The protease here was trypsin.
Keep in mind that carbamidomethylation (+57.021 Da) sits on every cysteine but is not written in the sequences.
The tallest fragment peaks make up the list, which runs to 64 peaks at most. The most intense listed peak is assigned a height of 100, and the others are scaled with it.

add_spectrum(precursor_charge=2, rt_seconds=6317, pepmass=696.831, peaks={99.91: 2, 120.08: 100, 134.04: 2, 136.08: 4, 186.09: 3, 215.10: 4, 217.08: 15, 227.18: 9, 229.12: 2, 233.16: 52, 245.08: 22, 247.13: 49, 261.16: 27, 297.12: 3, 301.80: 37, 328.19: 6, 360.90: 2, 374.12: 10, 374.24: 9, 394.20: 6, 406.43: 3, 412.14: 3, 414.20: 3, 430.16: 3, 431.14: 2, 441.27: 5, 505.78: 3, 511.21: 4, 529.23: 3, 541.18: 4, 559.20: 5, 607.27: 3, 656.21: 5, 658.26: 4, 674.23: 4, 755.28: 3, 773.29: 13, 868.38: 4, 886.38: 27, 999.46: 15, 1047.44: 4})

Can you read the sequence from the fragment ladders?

The neutral mass of the precursor (m/z 696.831, 2+) is 1391.647 Da.

The y ions, taken from the C-terminus, build up from water plus a proton (19.018):
y1 134.04: +115.02 = D
y2 247.13: +113.09 = L/I
y3 394.20: +147.07 = F
What is left from the last y ion to MH+: 998.45 = residues left unassigned

The b series goes from the N-terminus, and its starting value is a proton (1.007):
b2 245.08: +244.07 = maybe D + E, or M(+15.99) + P; order not shown
b3 374.12: +129.04 = E
b4 431.14: +57.02 = G
b5 559.20: +128.06 = Q
b6 674.23: +115.03 = D
b7 773.29: +99.06 = V
b8 886.38: +113.09 = L/I
b9 999.46: +113.08 = L/I
Remainder from the last b ion to MH+ minus water: 375.18 = residues left unassigned

That gives <gap 244.07>EGQDVLLFLD; these steps do not settle the rest. Each L may be isoleucine.

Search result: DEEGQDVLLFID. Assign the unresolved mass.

244.07 Da is DE, whose residues add up to 244.070.
Total: 1391.646 Da calculated, 1391.647 Da from the precursor.

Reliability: 0.99
Assigned peaks: {"imm F": 120.08, "y1": 134.04, "int. GQ": 186.09, "int. DV": 215.10, "a2": 217.08, "int. LL": 227.18, "y2-H2O": 229.12, "int. LF-CO": 233.16, "b2": 245.08, "y2": 247.13, "int. LF": 261.16, "int. DVL": 328.19, "b3": 374.12, "int. LLF": 374.24, "y3": 394.20, "int. EGQD": 430.16, "b4": 431.14, "int. DVLL": 441.27, "b5-H2O": 541.18, "b5": 559.20, "b6-H2O": 656.21, "b6": 674.23, "b7-H2O": 755.28, "b7": 773.29, "b8-H2O": 868.38, "b8": 886.38, "b9": 999.46}